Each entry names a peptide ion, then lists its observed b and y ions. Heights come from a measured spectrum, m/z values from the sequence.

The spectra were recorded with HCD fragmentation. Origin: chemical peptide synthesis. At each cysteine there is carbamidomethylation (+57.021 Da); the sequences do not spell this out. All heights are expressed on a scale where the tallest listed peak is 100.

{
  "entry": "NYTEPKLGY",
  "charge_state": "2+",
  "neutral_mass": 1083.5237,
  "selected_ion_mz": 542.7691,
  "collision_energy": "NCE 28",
  "msms": [[182.081, 30.00, "y1"], [239.103, 6.00, "y2"], [278.114, 36.01, "b2"], [352.187, 3.00, "y3"], [379.161, 7.00, "b3"], [404.216, 3.00, "y7(2+)"], [452.232, 2.00, "b8(2+)"], [480.282, 5.00, "y4"], [485.748, 4.00, "y8(2+)"], [577.334, 100.00, "y5"], [706.377, 24.00, "y6"], [807.425, 87.99, "y7"], [903.457, 12.00, "b8"], [970.488, 3.00, "y8"]]
}

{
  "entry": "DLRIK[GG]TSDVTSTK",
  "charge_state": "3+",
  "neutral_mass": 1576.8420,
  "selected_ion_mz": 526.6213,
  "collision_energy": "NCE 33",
  "msms": [[147.113, 21.00, "y1"], [229.118, 9.00, "b2"], [248.160, 20.00, "y2"], [335.193, 35.01, "y3"], [369.187, 2.00, "y7(2+)"], [370.724, 24.00, "b5(2+)"], [385.219, 50.00, "b3"], [419.711, 3.00, "y8(2+)"], [421.248, 8.00, "b6(2+)"], [436.240, 74.02, "y4"], [464.764, 2.00, "b7(2+)"], [498.303, 42.99, "b4"], [522.278, 6.00, "b8(2+)"], [535.309, 56.01, "y5"], [540.780, 11.00, "y9(2+)"], [571.812, 2.00, "b9(2+)"], [597.322, 5.00, "y10(2+)"], [650.336, 75.98, "y6"], [675.373, 58.98, "y11(2+)"], [731.915, 5.00, "y12(2+)"], [737.368, 100.00, "y7"], [740.441, 23.00, "b5"], [838.415, 87.01, "y8"], [841.489, 5.00, "b6"], [928.521, 3.00, "b7"], [1043.548, 8.00, "b8"], [1080.553, 2.00, "y9"]]
}

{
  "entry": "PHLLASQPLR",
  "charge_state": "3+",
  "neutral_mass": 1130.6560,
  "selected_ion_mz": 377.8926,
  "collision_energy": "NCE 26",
  "msms": [[175.119, 16.00, "y1"], [193.132, 13.00, "y3(2+)"], [231.147, 1.00, "b4(2+)"], [235.119, 23.00, "b2"], [266.666, 3.00, "b5(2+)"], [288.203, 6.00, "y2"], [310.182, 4.00, "b6(2+)"], [348.203, 12.00, "b3"], [385.256, 100.00, "y3"], [461.287, 16.00, "b4"], [513.314, 5.00, "y4"], [532.324, 18.99, "b5"], [600.346, 4.00, "y5"], [619.356, 6.00, "b6"]]
}

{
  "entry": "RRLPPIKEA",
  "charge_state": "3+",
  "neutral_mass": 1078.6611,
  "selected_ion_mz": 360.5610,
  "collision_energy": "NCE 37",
  "msms": [[157.108, 23.00, "b2(2+)"], [213.650, 11.00, "b3(2+)"], [262.177, 40.99, "b4(2+)"], [310.703, 100.00, "b5(2+)"], [313.210, 7.00, "b2"], [347.193, 5.00, "y3"], [367.245, 29.00, "b6(2+)"], [426.294, 3.00, "b3"], [431.293, 31.01, "b7(2+)"], [557.329, 2.00, "y5"], [620.399, 8.00, "b5"], [654.382, 2.00, "y6"], [733.483, 6.00, "b6"]]
}

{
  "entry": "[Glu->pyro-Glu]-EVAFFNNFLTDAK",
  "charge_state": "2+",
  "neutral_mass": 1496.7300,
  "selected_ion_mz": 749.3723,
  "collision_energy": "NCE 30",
  "msms": [[147.113, 14.00, "y1"], [211.108, 3.00, "b2"], [218.150, 22.00, "y2"], [282.145, 29.00, "b3"], [333.177, 18.99, "y3"], [429.213, 42.99, "b4"], [434.225, 36.01, "y4"], [535.269, 8.00, "y9(2+)"], [547.309, 26.00, "y5"], [576.282, 7.00, "b5"], [608.803, 7.00, "y10(2+)"], [694.377, 21.00, "y6"], [804.367, 6.00, "b7"], [808.420, 32.01, "y7"], [922.463, 81.01, "y8"], [951.436, 16.00, "b8"], [1069.531, 100.00, "y9"], [1216.600, 7.00, "y10"]]
}

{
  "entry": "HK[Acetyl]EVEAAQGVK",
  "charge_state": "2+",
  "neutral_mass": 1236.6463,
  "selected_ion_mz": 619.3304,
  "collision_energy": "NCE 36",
  "msms": [[147.113, 45.00, "y1"], [246.181, 14.00, "y2"], [303.203, 37.99, "y3"], [308.172, 100.00, "b2"], [333.166, 5.00, "b5(2+)"], [368.685, 15.00, "b6(2+)"], [404.203, 11.00, "b7(2+)"], [431.261, 17.00, "y4"], [437.214, 17.00, "b3"], [496.743, 13.00, "b9(2+)"], [502.298, 20.00, "y5"], [536.283, 20.00, "b4"], [550.801, 2.00, "y10(2+)"], [573.336, 20.00, "y6"], [665.325, 27.00, "b5"], [702.378, 17.00, "y7"], [736.362, 37.01, "b6"], [801.446, 20.00, "y8"], [807.400, 29.00, "b7"], [930.489, 38.99, "y9"], [935.458, 6.00, "b8"], [992.480, 18.99, "b9"], [1091.548, 3.00, "b10"], [1100.595, 24.00, "y10"]]
}

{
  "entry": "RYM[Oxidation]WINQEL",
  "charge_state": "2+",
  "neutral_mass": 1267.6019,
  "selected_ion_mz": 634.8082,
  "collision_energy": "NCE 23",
  "msms": [[132.102, 12.00, "y1"], [261.145, 12.00, "y2"], [383.689, 12.00, "b5(2+)"], [389.203, 12.00, "y3"], [440.710, 18.01, "b6(2+)"], [467.207, 24.00, "b3"], [503.246, 22.00, "y4"], [504.740, 30.00, "b7(2+)"], [569.261, 52.00, "b8(2+)"], [653.286, 26.00, "b4"], [766.370, 100.00, "b5"], [880.413, 41.99, "b6"], [1008.472, 58.01, "b7"], [1137.515, 20.00, "b8"]]
}

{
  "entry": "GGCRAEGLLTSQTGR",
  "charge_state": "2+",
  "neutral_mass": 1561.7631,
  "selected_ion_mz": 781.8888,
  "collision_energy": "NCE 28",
  "msms": [[175.119, 23.00, "y1"], [232.140, 11.00, "y2"], [275.081, 13.00, "b3"], [333.188, 8.00, "y3"], [431.182, 31.01, "b4"], [461.247, 12.00, "y4"], [508.253, 8.00, "b10(2+)"], [548.279, 23.00, "y5"], [631.262, 60.01, "b6"], [644.852, 10.00, "y12(2+)"], [649.326, 31.01, "y6"], [753.378, 14.00, "y14(2+)"], [762.410, 29.00, "y7"], [801.367, 25.00, "b8"], [875.495, 12.00, "y8"], [914.451, 29.00, "b9"], [932.516, 100.00, "y9"], [1015.499, 18.99, "b10"], [1061.559, 21.00, "y10"], [1132.596, 43.99, "y11"], [1230.590, 17.00, "b12"], [1388.659, 14.00, "b14"]]
}

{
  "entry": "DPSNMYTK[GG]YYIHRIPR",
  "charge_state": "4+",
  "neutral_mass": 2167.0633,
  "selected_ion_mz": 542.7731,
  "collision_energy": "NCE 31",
  "msms": [[175.119, 5.00, "y1"], [213.087, 12.00, "b2"], [271.182, 3.00, "y4(2+)"], [272.172, 3.00, "y2"], [300.119, 2.00, "b3"], [339.712, 4.00, "y5(2+)"], [385.256, 3.00, "y3"], [396.254, 10.00, "y6(2+)"], [414.162, 4.00, "b4"], [453.926, 6.00, "y9(3+)"], [477.785, 36.01, "y7(2+)"], [487.609, 9.00, "y10(3+)"], [541.963, 9.00, "y11(3+)"], [545.202, 10.00, "b5"], [559.317, 100.00, "y8(2+)"], [585.643, 5.00, "y12(3+)"], [652.668, 5.00, "y14(3+)"], [680.386, 33.01, "y9(2+)"], [708.266, 4.00, "b6"], [730.910, 50.98, "y10(2+)"], [812.441, 31.01, "y11(2+)"], [877.962, 11.00, "y12(2+)"], [934.983, 3.00, "y13(2+)"], [978.499, 5.00, "y14(2+)"]]
}

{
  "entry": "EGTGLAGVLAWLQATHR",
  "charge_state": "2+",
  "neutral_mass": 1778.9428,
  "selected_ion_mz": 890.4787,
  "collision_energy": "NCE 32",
  "msms": [[175.119, 12.00, "y1"], [187.071, 2.00, "b2"], [288.119, 1.00, "b3"], [312.178, 8.00, "y2"], [345.140, 7.00, "b4"], [413.226, 11.00, "y3"], [458.225, 6.00, "b5"], [484.263, 16.00, "y4"], [491.764, 1.00, "y8(2+)"], [529.262, 5.00, "b6"], [548.307, 3.00, "y9(2+)"], [586.283, 4.00, "b7"], [612.321, 25.00, "y5"], [626.352, 4.00, "y11(2+)"], [661.870, 6.00, "y12(2+)"], [685.352, 8.00, "b8"], [725.405, 31.01, "y6"], [746.923, 2.00, "y14(2+)"], [797.447, 2.00, "y15(2+)"], [798.436, 4.00, "b9"], [869.473, 3.00, "b10"], [911.485, 54.00, "y7"], [982.522, 70.02, "y8"], [1095.606, 100.00, "y9"], [1194.674, 18.99, "y10"], [1251.696, 85.99, "y11"], [1322.733, 58.98, "y12"], [1435.817, 5.00, "y13"], [1492.838, 4.00, "y14"]]
}

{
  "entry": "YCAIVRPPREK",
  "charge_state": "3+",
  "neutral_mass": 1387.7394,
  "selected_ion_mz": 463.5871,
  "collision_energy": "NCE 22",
  "msms": [[324.101, 17.00, "b2"], [382.200, 1.00, "b6(2+)"], [395.138, 3.00, "b3"], [441.269, 5.00, "y7(2+)"], [497.811, 12.00, "y8(2+)"], [533.330, 100.00, "y9(2+)"], [613.345, 37.99, "y10(2+)"]]
}